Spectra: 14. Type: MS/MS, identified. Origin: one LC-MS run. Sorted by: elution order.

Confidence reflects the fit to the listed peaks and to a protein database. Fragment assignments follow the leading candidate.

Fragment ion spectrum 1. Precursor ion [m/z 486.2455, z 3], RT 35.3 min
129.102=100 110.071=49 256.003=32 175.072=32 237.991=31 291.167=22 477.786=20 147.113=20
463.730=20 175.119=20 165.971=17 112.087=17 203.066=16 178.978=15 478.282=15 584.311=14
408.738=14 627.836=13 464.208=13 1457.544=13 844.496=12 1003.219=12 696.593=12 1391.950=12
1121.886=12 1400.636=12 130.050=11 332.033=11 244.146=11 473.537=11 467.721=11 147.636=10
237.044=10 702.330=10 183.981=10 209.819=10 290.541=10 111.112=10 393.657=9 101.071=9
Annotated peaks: 110.07: imm H, 129.10: y1-H2O+, 147.11: y1+, 175.07: a2+, 203.07: b2+, 244.15: y5++, 291.17: y3+, 584.31: y11++, 627.84: y12++, 702.33: b7+
Match: DSSGNKIMHPVSGK, probability 0.90
PTMs: none
Calculated monoisotopic mass: 1455.7140 Da

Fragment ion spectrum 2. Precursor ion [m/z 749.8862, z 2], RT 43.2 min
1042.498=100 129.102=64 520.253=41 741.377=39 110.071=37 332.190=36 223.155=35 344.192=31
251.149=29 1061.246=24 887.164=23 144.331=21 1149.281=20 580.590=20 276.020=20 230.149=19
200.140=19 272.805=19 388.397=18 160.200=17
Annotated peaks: 110.07: imm H, 129.10: y1-H2O+, 230.15: b2+, 344.19: b3+, 741.38: parent-NH3++, 1042.50: y9+
Match: TKNIPEAHQDAFK, probability 0.90
PTMs: none
Calculated monoisotopic mass: 1497.7576 Da

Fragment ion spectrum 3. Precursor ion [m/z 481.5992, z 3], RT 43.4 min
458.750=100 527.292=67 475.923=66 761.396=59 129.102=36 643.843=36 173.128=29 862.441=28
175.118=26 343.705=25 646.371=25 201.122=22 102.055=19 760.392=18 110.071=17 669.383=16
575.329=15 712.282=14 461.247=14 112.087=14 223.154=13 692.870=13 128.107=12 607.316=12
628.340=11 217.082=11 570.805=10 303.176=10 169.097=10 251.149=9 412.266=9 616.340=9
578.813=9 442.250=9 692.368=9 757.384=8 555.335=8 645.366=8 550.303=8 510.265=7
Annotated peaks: 102.06: imm E, 112.09: imm R-NH3, 175.12: y1+, 217.08: int. DT, 303.18: y2+, 343.71: y5++, 412.27: b4+, 442.25: y3-NH3+, 458.75: y7++, 475.92: parent-NH3+++, 510.27: b5-NH3+, 527.29: b5+, 555.34: y4-NH3+, 570.81: b10++, 628.34: b6+, 643.84: y11++, 669.38: y5-NH3+, 757.38: b7+
Match: RALADTENLRQR, probability 0.99
PTMs: none
Calculated monoisotopic mass: 1441.7750 Da

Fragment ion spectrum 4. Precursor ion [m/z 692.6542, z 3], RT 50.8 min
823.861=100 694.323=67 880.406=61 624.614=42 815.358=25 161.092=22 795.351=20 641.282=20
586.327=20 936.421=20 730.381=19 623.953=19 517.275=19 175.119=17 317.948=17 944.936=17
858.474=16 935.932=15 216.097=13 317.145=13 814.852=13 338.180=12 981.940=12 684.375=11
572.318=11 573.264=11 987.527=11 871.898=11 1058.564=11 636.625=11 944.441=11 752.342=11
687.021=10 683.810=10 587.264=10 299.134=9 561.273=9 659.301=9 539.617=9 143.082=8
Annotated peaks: 161.09: a2+, 175.12: y1+, 216.10: int. SQ, 299.13: b3-H2O+, 317.15: b3+, 561.27: y9++, 694.32: y11++, 795.35: y13++, 814.85: y14-H2O++, 815.36: y14-NH3++, 823.86: y14++, 871.90: y15-NH3++, 880.41: y15++, 944.44: y16++, 944.94: y16++ isotope
Match: TSQLGSDHENTEEVSMRR, probability 0.90
PTMs: none
Calculated monoisotopic mass: 2074.9338 Da

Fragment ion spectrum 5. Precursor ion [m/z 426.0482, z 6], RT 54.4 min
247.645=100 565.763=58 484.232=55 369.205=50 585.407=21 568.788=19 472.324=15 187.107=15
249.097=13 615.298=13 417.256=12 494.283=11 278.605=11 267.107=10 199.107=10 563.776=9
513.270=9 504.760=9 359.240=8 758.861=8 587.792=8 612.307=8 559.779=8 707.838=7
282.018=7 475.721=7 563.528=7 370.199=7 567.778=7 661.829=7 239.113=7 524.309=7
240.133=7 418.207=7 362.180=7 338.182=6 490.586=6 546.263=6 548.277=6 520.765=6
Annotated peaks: 187.11: b2+, 199.11: int. PT, 239.11: int. TH, 247.65: y3++, 338.18: int. VTH, 369.21: y5++, 418.21: y6-NH3++, 475.72: y7-NH3++, 484.23: y7++, 494.28: y3+, 565.76: y8++, 615.30: y9++, 707.84: y11++
Match: VSPTGEKVTHTGQVYDDKDYRR, probability 0.90
PTMs: none
Calculated monoisotopic mass: 2550.2463 Da

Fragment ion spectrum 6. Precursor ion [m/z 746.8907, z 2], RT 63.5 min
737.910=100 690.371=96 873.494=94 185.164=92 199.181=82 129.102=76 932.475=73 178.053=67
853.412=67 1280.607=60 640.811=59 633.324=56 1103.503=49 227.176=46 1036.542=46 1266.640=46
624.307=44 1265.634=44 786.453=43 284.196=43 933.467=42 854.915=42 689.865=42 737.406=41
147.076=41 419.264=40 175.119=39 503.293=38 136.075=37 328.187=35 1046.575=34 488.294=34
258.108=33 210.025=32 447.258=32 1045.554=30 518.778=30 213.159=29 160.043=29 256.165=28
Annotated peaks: 136.08: imm Y, 175.12: y1+, 185.16: a2+, 213.16: b2+, 328.19: b3+, 488.29: y4+, 518.78: y9++, 640.81: y11++, 786.45: y7+, 873.49: y8+, 1036.54: y9+, 1280.61: y11+
Match: LVDEYSLNAGKQR, probability 0.99
PTMs: none
Calculated monoisotopic mass: 1491.7682 Da
Likely co-fragmented peptide: ILGYINTGKQEGAK/2 at m/z 746.41, with 227.18: b2+, 284.20: b3+, 447.26: b4+, 932.48: y9+, 1045.55: y10+, 1265.63: y12+

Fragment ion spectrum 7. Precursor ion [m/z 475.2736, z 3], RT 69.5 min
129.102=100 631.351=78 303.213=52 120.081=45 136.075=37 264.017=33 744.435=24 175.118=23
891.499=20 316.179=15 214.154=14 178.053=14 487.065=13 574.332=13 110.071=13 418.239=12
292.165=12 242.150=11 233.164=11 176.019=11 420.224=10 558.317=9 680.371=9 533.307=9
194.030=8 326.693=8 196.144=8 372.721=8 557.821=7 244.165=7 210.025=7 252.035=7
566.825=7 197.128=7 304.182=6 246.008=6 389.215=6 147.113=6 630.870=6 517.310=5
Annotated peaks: 120.08: imm F, 136.08: imm Y, 175.12: y1+, 214.15: int. QI-CO, 242.15: int. QI, 292.17: b2+, 303.21: y2+, 316.18: y6++, 372.72: y7++, 389.22: int. QIF, 418.24: y3+, 420.22: b3+, 517.31: y4+, 533.31: b4+, 557.82: y10-H2O++, 558.32: y10-NH3++, 566.83: y10++, 574.33: y5+, 630.87: y11++, 631.35: y6+, 680.37: b5+, 744.44: y7+, 891.50: y8+
Match: YKQIFLGGVDKR, probability 0.99
PTMs: none
Calculated monoisotopic mass: 1422.7983 Da

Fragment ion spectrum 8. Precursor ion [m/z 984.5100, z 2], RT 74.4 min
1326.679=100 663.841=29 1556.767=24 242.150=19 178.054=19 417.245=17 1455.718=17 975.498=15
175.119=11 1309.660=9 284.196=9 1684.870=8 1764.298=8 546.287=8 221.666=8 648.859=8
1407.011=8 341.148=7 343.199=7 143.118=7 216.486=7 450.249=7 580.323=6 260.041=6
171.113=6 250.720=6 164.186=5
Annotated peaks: 143.12: a2+, 171.11: b2+, 175.12: y1+, 242.15: int. LQ, 284.20: b3+, 343.20: int. LQT, 417.25: y3+, 546.29: y4+, 663.84: y11++, 975.50: parent-H2O++, 1326.68: y11+, 1455.72: y12+, 1556.77: y13+
Match: GLLQTEPQNNQAKELER, probability 0.99
PTMs: none
Calculated monoisotopic mass: 1967.0072 Da

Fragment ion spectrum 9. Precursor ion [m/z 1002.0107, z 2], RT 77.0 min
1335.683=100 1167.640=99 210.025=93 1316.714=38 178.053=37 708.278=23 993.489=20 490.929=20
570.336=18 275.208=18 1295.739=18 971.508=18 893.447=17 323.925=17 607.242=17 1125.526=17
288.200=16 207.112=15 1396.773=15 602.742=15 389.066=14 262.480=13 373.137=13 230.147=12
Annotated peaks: 207.11: a2+, 275.21: y2+, 373.14: int. EDQ, 607.24: b5+, 708.28: b6+, 971.51: y7+, 993.49: parent-NH3++, 1167.64: y9+, 1295.74: y10+, 1396.77: y11+
Match: AYEDQTKPVLEYYQKK, probability 0.90
PTMs: none
Calculated monoisotopic mass: 2002.0048 Da

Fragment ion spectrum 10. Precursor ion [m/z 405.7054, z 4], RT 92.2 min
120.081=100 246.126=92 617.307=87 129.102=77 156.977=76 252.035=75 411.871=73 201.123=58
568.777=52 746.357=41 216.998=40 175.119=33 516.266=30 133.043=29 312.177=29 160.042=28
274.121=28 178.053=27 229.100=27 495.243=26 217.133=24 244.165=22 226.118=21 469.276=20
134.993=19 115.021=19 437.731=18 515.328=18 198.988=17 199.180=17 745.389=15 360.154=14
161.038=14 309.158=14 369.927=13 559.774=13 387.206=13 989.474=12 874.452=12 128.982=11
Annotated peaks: 120.08: imm F, 133.04: a1+, 175.12: y1+, 246.13: a2+, 274.12: b2+, 309.16: y5++, 312.18: y2+, 360.15: int. PFD, 387.21: b3+, 411.87: y10+++, 437.73: b7++, 495.24: y8++, 516.27: y4+, 559.77: y9-H2O++, 568.78: y9++, 617.31: y5+, 746.36: b6+, 874.45: b7+, 989.47: y8+
Match: C[+57.0215]ILPFDKETGFHR, probability 0.99
PTMs: carbamidomethylation on C1
Calculated monoisotopic mass: 1618.7926 Da

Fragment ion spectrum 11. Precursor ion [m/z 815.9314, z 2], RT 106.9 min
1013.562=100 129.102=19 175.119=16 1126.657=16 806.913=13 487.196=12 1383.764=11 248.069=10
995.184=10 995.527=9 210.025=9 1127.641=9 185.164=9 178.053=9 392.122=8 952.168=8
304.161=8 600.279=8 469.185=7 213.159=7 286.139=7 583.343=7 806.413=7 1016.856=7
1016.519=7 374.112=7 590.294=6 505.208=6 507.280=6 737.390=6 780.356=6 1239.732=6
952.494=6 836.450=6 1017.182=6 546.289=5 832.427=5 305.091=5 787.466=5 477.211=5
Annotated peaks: 175.12: y1+, 248.07: b2+, 304.16: y2+, 305.09: b3+, 374.11: b4-H2O+, 392.12: b4+, 477.21: a5+, 487.20: b5-H2O+, 505.21: b5+, 507.28: y8++, 546.29: y4+, 600.28: b6-H2O+, 787.47: y6+, 806.91: parent-H2O++, 1013.56: y8+, 1126.66: y9+, 1239.73: y10+, 1383.76: y12+
Match: SC[+57.0215]GSLLPELKLEER, probability 0.99
PTMs: carbamidomethylation on C2
Calculated monoisotopic mass: 1629.8396 Da

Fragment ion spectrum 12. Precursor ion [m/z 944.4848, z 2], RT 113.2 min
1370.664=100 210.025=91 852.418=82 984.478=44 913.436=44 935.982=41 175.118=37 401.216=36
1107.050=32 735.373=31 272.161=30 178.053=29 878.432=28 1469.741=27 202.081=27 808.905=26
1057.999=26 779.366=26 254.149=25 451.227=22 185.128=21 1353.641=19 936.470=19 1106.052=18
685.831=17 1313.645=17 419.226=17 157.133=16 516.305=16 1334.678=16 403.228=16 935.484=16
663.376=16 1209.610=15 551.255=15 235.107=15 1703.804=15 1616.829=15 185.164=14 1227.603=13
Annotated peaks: 157.13: a2+, 175.12: y1+, 185.13: b2+, 202.08: int. SN, 235.11: int. SF, 254.15: b3-H2O+, 272.16: b3+, 401.22: b4-H2O+, 419.23: b4+, 451.23: y3+, 685.83: y12++, 735.37: y13++, 808.91: y14++, 852.42: y15++, 913.44: y7+, 935.48: parent-H2O++, 935.98: parent-NH3++, 984.48: y8+, 1313.65: y11+, 1353.64: y12-NH3+, 1370.66: y12+, 1469.74: y13+
Match: AISFVGSNKAGEYIFER, probability 0.99
PTMs: none
Calculated monoisotopic mass: 1886.9527 Da

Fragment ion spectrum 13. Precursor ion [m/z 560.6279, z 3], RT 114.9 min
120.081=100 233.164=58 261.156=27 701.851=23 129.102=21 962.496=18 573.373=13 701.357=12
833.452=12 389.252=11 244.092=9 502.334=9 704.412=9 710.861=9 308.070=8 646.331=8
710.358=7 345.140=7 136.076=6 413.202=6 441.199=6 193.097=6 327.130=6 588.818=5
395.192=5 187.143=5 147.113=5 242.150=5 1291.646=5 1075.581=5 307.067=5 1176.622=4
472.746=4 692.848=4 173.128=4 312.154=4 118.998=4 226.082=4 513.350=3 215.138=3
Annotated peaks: 120.08: imm F, 129.10: y1-H2O+, 147.11: y1+, 187.14: int. TI-CO, 215.14: int. TI, 233.16: a2+, 242.15: int. LQ, 244.09: int. QD, 261.16: b2+, 327.13: int. QDT-H2O, 345.14: int. QDT, 389.25: y3+, 472.75: y8-H2O++, 502.33: y4+, 573.37: y5+, 588.82: y10++, 646.33: y11++, 701.36: b6-NH3+, 701.85: b12-NH3++, 704.41: y6+, 710.36: b12++, 710.86: b12++ isotope, 833.45: y7+, 962.50: y8+, 1075.58: y9+, 1176.62: y10+
Match: FLQDTIEEMALKNK, probability 0.99
PTMs: none
Calculated monoisotopic mass: 1678.8600 Da

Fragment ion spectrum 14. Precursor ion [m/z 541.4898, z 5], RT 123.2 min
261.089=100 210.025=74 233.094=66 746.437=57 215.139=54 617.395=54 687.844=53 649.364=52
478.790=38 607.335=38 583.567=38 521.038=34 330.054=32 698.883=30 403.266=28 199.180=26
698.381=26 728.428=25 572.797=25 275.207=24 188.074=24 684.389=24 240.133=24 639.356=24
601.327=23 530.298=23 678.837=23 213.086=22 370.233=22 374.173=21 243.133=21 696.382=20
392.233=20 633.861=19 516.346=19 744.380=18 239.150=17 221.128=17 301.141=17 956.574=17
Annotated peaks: 233.09: a2+, 261.09: b2+, 275.21: y2+, 374.17: b3+, 403.27: y3+, 478.79: y8++, 516.35: y4+, 617.40: y5+, 728.43: y6-H2O+, 746.44: y6+, 956.57: y8+
Match: MELPDYRQWKIEGTPLETIQKK, probability 0.90
PTMs: none
Calculated monoisotopic mass: 2702.4102 Da

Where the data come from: The study's record names Homo sapiens and Mus musculus. Digestion of the proteins employed trypsin. The experiment used Q Exactive as its mass spectrometer.